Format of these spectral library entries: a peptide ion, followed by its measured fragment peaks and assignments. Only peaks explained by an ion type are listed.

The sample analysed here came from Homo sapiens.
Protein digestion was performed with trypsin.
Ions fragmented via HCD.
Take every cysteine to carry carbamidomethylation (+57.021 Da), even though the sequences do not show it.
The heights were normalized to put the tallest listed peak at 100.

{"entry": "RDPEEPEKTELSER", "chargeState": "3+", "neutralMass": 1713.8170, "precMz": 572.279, "MZ": [158.09,175.12,185.09,199.11,201.12,203.10,209.09,213.09,217.08,227.10,231.10,240.13,255.11,258.15,272.14,287.14,304.16,314.14,337.19,355.20,356.15,369.19,374.17,391.19,431.73,470.24,481.20,487.25,498.23,504.28,532.75,541.76,544.78,566.28,599.28,609.27,610.25,615.31,627.27,633.32,716.36,722.35,734.37,825.37,835.36,836.34,844.45,845.44,853.37,862.46,973.50,981.46,991.51,1088.56], "intensity": [3,28,4,13,2,5,2,5,5,17,9,10,7,4,30,3,4,2,6,6,3,6,4,13,10,12,3,4,49,32,2,5,10,7,38,4,6,5,93,43,8,2,100,32,3,3,2,2,39,33,5,5,19,15], "ion": ["y1-NH3","y1","DP-CO internal","PE-CO internal","LS internal","TE-CO internal","PE-H2O internal","DP internal","SE internal","PE internal","TE internal","EK-H2O internal","b2-NH3","EK internal","b2","y2-NH3","y2","b5++","PEK-H2O internal","PEK internal","PEE internal","b3","y3-NH3","y3","y7++","a4","b4-NH3","y4-NH3","b4","y4","b9-H2O++","b9++","y9++","p-H2O+++","a5","b5-H2O","b5-NH3","y5-H2O","b5","y5","y6-H2O","y12++","y6","a7","b7-H2O","b7-NH3","y7-H2O","y7-NH3","b7","y7","y8-H2O","b8","y8","y9"]}
Confidence in the match: 0.99

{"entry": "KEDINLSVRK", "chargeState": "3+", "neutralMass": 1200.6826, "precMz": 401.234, "MZ": [102.06,129.10,130.09,147.11,159.11,183.11,187.11,201.12,217.08,227.07,228.13,229.12,240.13,241.12,245.08,245.16,256.18,258.14,286.19,301.70,303.21,343.16,343.21,348.19,355.16,356.14,373.17,385.25,395.56,415.27,441.23,458.26,468.24,469.23,471.30,472.29,486.25,489.31,519.78,528.79,537.30,537.80,583.27,584.39,600.29,602.40,696.36,699.41,713.38,716.44,812.49], "intensity": [3,19,3,4,4,4,1,10,1,4,3,1,7,5,7,7,2,6,6,3,7,1,4,2,7,14,20,1,3,1,7,7,5,9,5,5,16,100,1,2,1,2,31,3,11,26,1,11,1,13,2], "ion": ["Imm-E","y1-H2O","y1-NH3","y1","SV-CO internal","LS-H2O internal","SV internal","LS internal","ED-CO internal","ED-H2O internal","IN internal","DI internal","b2-H2O","b2-NH3","ED internal","y4++","VR internal","b2","y2-NH3","y5++","y2","DIN internal","SVR internal","b6-H2O++","b3-H2O","b3-NH3","b3","y3-NH3","p-NH3+++","y7++","b8-H2O++","a4","b4-H2O","b4-NH3","y4-H2O","y4-NH3","b4","y4","b9-NH3++","y9-NH3++","y9++","y9++ M+1","b5-NH3","y5-H2O","b5","y5","b6-NH3","y6-NH3","b6","y6","y7-NH3"]}
Confidence in the match: 0.99